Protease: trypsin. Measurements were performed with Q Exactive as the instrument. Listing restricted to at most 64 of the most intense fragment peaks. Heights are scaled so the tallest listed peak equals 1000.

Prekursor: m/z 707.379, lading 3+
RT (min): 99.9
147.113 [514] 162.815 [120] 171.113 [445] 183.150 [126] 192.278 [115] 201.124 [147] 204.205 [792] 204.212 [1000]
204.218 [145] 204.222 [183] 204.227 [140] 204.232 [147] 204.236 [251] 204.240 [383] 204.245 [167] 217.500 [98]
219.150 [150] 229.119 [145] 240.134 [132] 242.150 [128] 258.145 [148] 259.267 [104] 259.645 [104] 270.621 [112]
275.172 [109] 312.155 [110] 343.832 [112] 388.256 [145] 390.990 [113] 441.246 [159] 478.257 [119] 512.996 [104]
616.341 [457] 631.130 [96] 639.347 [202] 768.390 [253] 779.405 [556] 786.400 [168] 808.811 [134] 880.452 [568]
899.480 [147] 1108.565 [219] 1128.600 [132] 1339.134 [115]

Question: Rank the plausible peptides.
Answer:
1) GLGTASGLEILDLTYNNLQK (prob. 99%)

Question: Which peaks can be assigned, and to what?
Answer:
147.113  y1
171.113  b2
201.124  internal LD-CO
229.119  internal LD
242.150  internal LQ
258.145  y2-NH3
275.172  y2
388.256  y3
616.341  y5
639.347  b8-H2O
768.390  b9-H2O
779.405  y6
786.400  b9
880.452  y7
899.480  b10
1108.565  y9

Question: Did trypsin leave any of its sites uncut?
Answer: None were missed.

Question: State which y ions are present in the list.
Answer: y1, y2, y3, y5, y6, y7 and y9.

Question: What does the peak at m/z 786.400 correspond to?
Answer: That's b9 at m/z 786.400, in other words the first 9 residues (GLGTASGLE), charge 1+.